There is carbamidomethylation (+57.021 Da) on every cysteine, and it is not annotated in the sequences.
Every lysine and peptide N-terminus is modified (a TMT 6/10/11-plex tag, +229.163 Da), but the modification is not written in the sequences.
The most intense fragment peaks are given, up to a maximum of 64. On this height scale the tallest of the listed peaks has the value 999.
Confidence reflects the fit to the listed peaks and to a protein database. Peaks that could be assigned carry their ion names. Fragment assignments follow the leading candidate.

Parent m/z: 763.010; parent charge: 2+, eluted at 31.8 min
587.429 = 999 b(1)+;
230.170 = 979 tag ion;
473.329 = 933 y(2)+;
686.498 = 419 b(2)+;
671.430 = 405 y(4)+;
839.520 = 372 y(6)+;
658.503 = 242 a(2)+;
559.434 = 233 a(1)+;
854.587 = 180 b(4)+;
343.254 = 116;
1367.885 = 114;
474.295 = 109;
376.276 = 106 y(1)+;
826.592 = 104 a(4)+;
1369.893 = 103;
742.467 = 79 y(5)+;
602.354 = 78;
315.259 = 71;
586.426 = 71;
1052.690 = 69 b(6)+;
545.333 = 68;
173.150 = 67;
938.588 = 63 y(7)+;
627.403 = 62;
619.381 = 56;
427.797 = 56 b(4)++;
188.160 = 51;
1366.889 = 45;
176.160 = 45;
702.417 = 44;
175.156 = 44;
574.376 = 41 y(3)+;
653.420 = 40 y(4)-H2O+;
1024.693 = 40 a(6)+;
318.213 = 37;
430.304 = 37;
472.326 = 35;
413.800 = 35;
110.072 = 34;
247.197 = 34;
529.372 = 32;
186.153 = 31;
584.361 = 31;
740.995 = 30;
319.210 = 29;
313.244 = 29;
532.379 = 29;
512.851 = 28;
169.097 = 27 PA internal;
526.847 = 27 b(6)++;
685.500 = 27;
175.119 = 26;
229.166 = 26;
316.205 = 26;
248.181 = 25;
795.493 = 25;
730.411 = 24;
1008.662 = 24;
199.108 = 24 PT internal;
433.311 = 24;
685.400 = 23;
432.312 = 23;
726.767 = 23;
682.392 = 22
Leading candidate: KVPAPTPK (firm)
Modified residues: only the fixed ones
Calculated monoisotopic mass: 1524.0008 Da
Backbone bonds with an ion: 7 of 7
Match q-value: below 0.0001
Protein: Titin (Ttn, A2ASS6)
Protein's organism: Mus musculus

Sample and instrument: The biological source of the sample is Mus musculus. Experimental condition: material: skeletal muscle. For digestion, trypsin was used. Instrument | Q Exactive HF.